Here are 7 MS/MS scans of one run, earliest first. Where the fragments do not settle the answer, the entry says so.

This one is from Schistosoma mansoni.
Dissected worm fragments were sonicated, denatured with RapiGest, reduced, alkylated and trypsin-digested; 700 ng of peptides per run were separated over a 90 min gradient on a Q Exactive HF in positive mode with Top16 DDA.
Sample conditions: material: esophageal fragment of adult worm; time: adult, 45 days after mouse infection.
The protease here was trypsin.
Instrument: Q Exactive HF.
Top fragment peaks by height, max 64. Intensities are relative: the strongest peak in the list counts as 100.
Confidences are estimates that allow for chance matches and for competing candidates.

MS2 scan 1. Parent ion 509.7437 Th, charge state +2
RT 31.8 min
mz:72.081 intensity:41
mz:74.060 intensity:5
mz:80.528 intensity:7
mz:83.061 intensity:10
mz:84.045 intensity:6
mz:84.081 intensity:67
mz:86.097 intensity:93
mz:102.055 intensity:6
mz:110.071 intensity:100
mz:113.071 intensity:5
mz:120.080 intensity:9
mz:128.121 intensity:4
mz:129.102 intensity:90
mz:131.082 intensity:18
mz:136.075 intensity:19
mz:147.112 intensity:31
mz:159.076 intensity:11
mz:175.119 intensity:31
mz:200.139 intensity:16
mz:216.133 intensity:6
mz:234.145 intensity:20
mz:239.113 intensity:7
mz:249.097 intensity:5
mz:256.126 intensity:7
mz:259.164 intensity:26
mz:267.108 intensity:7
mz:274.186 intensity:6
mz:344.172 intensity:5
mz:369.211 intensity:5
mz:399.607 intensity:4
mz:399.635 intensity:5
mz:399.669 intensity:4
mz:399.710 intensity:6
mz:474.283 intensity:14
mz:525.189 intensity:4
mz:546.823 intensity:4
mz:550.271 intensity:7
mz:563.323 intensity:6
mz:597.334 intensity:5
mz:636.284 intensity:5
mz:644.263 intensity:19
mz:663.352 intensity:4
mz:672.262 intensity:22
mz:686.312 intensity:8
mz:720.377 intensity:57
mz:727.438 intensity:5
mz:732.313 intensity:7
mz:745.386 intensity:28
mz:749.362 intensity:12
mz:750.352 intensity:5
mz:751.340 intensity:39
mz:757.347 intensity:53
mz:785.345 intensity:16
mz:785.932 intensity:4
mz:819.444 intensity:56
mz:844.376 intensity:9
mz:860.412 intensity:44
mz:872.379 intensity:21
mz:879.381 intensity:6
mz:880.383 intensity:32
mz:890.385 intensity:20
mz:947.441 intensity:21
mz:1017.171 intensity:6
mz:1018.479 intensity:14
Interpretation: ASDQTFLSK and a sodium ion in place of a proton (+21.982 Da), position not fixed by the fragments
Probability correct: 0.90
Annotated peaks:
  147.112 y1 +K
  234.145 y2 +S
  860.412 y7
  947.441 y8 +S
  159.076 b2 +AS
  525.189 b5 +D(na)QT
  672.262 b6 +F
  785.345 b7 +L
  872.379 b8 +S
  129.102 y1-H2O
  216.133 y2-H2O
  131.082 a2
  644.263 a6
  757.347 a7
  844.376 a8
  1018.479 precursor
  74.060 Imm-T
  84.045 Imm-Q-NH3
  84.081 Imm-K-NH3
  86.097 Imm-L/I
  120.080 Imm-F

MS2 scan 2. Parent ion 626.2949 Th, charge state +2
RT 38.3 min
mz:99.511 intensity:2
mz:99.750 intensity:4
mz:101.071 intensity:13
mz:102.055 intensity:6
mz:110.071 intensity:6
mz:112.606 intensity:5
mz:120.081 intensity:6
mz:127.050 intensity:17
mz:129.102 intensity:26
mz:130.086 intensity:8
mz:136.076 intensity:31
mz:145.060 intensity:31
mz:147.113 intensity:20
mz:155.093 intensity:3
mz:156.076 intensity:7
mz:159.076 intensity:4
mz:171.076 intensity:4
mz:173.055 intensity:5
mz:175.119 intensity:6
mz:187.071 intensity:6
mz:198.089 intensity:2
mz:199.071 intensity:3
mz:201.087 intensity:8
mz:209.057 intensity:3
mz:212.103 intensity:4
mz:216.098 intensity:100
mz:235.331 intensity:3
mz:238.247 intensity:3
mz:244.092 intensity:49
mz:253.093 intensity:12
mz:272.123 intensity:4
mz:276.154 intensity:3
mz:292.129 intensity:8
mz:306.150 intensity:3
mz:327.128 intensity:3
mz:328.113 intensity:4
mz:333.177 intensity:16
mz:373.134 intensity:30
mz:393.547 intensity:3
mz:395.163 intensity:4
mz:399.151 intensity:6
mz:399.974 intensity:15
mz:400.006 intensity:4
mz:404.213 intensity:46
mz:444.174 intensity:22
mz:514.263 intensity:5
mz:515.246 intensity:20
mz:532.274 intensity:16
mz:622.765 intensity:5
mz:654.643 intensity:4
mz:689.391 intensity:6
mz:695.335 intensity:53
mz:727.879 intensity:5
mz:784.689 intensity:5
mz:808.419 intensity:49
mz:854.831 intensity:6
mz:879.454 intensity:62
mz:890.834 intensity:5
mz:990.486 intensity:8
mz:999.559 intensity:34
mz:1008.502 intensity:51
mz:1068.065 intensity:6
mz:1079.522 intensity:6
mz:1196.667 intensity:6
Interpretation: (cam)-DAEALYQAGEK
Probability correct: 0.85
Annotated peaks:
  147.113 y1 +K
  276.154 y2 +E
  333.177 y3 +G
  404.213 y4 +A
  532.274 y5 +Q
  695.335 y6 +Y
  808.419 y7 +L
  879.454 y8 +A
  1008.502 y9 +E
  1079.522 y10 +A
  173.055 b1 +(cam)-D
  244.092 b2 +A
  373.134 b3 +E
  444.174 b4 +A
  129.102 y1-H2O
  130.086 y1-NH3
  514.263 y5-H2O
  515.246 y5-NH3
  990.486 y9-H2O
  145.060 a1
  216.098 a2
  159.076 int. GE-CO
  187.071 int. GE
  201.087 int. AE
  272.123 int. AEA
  292.129 int. YQ
  101.071 Imm-Q
  102.055 Imm-E
  136.076 Imm-Y

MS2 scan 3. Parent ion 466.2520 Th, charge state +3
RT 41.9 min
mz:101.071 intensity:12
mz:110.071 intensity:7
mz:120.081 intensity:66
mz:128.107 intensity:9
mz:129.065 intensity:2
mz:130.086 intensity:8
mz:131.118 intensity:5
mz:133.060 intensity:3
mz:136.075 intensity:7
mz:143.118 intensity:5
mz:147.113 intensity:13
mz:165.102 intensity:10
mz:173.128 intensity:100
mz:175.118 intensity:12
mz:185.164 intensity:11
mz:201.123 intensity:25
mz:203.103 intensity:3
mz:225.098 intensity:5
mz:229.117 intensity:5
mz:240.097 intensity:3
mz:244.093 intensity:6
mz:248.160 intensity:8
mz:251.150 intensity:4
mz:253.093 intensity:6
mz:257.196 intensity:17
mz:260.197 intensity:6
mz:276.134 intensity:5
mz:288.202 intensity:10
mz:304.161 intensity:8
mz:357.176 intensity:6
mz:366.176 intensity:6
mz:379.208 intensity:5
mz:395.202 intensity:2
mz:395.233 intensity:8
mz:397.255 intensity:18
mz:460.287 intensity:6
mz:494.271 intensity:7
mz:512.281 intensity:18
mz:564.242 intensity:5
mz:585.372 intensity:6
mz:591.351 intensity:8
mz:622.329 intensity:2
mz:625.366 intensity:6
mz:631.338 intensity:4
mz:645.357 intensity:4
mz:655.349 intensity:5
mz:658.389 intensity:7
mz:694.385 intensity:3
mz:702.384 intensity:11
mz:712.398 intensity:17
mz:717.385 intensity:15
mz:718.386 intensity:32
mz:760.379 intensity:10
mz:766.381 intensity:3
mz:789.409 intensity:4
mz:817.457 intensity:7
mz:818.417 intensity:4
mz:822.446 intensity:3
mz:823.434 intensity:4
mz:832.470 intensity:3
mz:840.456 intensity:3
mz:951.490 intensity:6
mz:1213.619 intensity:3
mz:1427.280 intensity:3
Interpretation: SILDQQSIN(deam)HLK
Probability correct: 0.99
Annotated peaks:
  147.113 y1 +K
  260.197 y2 +L
  397.255 y3 +H
  512.281 y4 +N(deam)
  625.366 y5 +I
  712.398 y6 +S
  840.456 y7 +Q
  201.123 b2 +SI
  130.086 y1-NH3
  494.271 y4-H2O
  694.385 y6-H2O
  822.446 y7-H2O
  823.434 y7-NH3
  951.490 y8-NH3
  173.128 a2
  357.176 int. LDQ
  366.176 int. IN(deam)H
  101.071 Imm-Q
  110.071 Imm-H

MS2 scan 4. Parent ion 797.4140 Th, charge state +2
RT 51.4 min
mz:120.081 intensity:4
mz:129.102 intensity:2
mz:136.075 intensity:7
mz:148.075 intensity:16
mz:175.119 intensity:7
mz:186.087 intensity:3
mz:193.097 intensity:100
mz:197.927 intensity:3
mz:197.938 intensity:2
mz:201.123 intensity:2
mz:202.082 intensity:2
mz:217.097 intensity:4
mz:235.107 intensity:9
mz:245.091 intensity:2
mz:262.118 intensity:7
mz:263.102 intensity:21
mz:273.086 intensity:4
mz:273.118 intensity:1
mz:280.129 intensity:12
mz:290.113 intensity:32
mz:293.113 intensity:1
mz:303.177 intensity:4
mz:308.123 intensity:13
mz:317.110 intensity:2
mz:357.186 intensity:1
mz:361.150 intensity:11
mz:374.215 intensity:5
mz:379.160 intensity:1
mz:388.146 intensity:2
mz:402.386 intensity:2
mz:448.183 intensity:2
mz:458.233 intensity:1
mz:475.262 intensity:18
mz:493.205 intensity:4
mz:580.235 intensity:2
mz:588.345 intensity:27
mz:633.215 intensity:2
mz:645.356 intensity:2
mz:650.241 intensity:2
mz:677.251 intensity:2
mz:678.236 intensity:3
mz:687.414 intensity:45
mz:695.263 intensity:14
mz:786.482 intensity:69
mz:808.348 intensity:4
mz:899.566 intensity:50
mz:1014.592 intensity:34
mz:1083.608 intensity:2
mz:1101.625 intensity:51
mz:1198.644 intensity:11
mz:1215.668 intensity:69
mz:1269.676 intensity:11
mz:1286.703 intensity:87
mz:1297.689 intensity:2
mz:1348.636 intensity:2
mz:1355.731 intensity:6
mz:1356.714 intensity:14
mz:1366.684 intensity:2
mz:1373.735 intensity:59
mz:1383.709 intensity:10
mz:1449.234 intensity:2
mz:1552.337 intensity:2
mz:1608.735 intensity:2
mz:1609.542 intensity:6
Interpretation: (cam)-YSANSDIVVITAGAR
Probability correct: 0.85
Annotated peaks:
  175.119 y1 +R
  303.177 y3 +GA
  374.215 y4 +A
  475.262 y5 +T
  588.345 y6 +I
  687.414 y7 +V
  786.482 y8 +V
  899.566 y9 +I
  1014.592 y10 +D
  1101.625 y11 +S
  1215.668 y12 +N
  1286.703 y13 +A
  1373.735 y14 +S
  308.123 b2 +(cam)-YS
  379.160 b3 +A
  493.205 b4 +N
  580.235 b5 +S
  695.263 b6 +D
  808.348 b7 +I
  357.186 y4-NH3
  458.233 y5-NH3
  1083.608 y11-H2O
  1198.644 y12-NH3
  1269.676 y13-NH3
  1355.731 y14-H2O
  1356.714 y14-NH3
  290.113 b2-H2O
  361.150 b3-H2O
  677.251 b6-H2O
  678.236 b6-NH3
  193.097 a1
  280.129 a2
  186.087 int. AN
  202.082 int. NS
  273.118 int. SAN
  317.110 int. NSD
  388.146 int. ANSD
  136.075 Imm-Y

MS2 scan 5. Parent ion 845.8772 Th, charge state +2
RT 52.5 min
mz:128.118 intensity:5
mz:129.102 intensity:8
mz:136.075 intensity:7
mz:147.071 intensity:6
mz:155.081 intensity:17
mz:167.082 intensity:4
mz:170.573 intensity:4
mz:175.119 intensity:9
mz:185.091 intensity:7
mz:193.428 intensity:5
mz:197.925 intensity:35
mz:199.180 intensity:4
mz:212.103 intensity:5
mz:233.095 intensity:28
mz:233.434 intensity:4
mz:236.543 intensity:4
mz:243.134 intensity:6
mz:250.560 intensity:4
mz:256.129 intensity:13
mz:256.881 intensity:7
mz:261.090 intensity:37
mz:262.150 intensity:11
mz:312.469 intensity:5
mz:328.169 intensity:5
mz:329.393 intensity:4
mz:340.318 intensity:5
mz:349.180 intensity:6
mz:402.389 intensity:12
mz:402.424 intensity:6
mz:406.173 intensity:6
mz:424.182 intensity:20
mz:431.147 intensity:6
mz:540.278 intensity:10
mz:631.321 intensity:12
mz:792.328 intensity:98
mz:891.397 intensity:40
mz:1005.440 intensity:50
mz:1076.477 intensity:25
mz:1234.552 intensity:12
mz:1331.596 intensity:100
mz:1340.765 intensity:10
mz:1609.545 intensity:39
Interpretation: EMVPGTANVSY(ph)ISSR
Probability correct: 0.99
Annotated peaks:
  175.119 y1 +R
  262.150 y2 +S
  349.180 y3 +S
  792.328 y6 +SY(ph)I
  891.397 y7 +V
  1005.440 y8 +N
  1076.477 y9 +A
  1234.552 y11 +GT
  1331.596 y12 +P
  261.090 b2 +EM
  233.095 a2
  155.081 int. PG
  256.129 int. PGT
  328.169 int. MVP
  540.278 int. PGTANV
  136.075 Imm-Y

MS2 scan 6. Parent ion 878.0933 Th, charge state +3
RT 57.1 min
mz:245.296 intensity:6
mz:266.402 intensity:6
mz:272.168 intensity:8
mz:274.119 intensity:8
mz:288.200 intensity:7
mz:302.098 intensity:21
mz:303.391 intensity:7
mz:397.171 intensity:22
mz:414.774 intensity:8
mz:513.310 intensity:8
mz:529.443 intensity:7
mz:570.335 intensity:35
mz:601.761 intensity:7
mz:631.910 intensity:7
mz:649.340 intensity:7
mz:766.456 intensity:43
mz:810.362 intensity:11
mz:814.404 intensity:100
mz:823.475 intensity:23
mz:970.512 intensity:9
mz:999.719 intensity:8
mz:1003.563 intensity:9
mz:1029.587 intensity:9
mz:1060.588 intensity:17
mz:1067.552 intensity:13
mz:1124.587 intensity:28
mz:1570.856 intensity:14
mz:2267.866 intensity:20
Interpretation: DGEVGPP(ox)GEP(ox)GSVGLQGPM(ox)GPVGPAGLR
Probability correct: 0.30
Annotated peaks:
  288.200 y2 +LR
  513.310 y5 +PAG
  570.335 y6 +G
  766.456 y8 +PV
  823.475 y9 +G
  970.512 y10 +M(ox)
  1124.587 y12 +GP
  302.098 b3 +DGE
  1003.563 y11-CH4SO
  1060.588 y12-CH4SO
  397.171 int. PP(ox)GE

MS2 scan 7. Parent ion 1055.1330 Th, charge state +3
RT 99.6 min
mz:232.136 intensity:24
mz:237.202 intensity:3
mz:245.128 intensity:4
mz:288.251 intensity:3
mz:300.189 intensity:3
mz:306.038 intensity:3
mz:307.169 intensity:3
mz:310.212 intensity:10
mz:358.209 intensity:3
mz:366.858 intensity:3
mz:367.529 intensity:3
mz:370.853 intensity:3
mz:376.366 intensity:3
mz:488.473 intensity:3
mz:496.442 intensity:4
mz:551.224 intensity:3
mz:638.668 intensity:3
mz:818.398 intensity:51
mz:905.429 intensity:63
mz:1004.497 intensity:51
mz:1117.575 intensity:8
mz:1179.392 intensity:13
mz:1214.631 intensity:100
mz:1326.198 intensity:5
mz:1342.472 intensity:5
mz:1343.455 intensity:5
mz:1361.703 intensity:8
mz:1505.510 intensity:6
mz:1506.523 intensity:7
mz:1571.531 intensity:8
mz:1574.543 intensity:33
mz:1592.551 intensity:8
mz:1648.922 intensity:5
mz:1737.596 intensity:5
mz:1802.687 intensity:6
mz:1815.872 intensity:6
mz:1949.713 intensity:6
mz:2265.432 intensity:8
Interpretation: C(pyrocam)WFDDGFMHYYSPIFPIVSPSSVTDGR
Probability correct: 0.35
Annotated peaks:
  232.136 y2 +GR
  818.398 y8
  905.429 y9 +S
  1004.497 y10 +V
  1117.575 y11 +I
  1214.631 y12 +P
  1361.703 y13 +F
  1179.392 b9
  1342.472 b10 +Y
  1505.510 b11 +Y
  1592.551 b12 +S
  1802.687 b14 +PI
  1574.543 b12-H2O
  245.128 int. FP
  300.189 int. IVS
  310.212 int. PIV
  358.209 int. PIF
  551.224 int. HYYS
  1506.523 b11 isotope